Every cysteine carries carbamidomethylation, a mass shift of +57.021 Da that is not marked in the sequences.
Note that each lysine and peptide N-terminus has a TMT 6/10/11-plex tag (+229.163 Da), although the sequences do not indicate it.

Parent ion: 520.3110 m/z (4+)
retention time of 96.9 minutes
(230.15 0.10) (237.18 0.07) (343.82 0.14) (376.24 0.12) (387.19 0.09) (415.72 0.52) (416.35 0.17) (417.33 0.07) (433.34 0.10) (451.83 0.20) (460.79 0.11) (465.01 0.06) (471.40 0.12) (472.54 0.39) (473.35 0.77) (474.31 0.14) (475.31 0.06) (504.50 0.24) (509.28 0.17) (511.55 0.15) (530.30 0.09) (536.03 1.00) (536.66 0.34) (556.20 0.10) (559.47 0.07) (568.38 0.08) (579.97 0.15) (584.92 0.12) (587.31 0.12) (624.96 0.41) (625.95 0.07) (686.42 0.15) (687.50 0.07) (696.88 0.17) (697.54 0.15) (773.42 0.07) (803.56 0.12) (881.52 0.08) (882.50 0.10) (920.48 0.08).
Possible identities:
* NNEVSFSQIKPK | 99%
Mods: only the fixed ones
Molecular formula: C85[13C]12H159N20[15N]3O26
Bonds covered: 9 of 11
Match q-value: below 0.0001
Taxon: Homo sapiens
Order not shown by the fragments: N1-E3
Fragment assignments:
473.35: y2
415.72: y3++
624.96: b9++
472.54: y4++
536.66: y5++
504.50: b7++
451.83: b6-H2O++
696.88: y8++
686.42: b4
579.97: y6++
343.82: b4++
474.31: y2 M+1
803.56: b10++
587.31: b3
376.24: y1
460.79: b6++
387.19: y6+++ or b5++
568.38: b8++
920.48: b6
687.50: b4 M+1
237.18: y2++
773.42: b5
465.01: y8+++

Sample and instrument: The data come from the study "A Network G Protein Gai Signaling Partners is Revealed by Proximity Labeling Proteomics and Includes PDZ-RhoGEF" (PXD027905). The biological material was derived from Homo sapiens. The enzyme used for digestion was trypsin. The measurements used Orbitrap Fusion as the mass spectrometer and CID for fragmentation. Expect fragment mass errors of up to 0.5 m/z.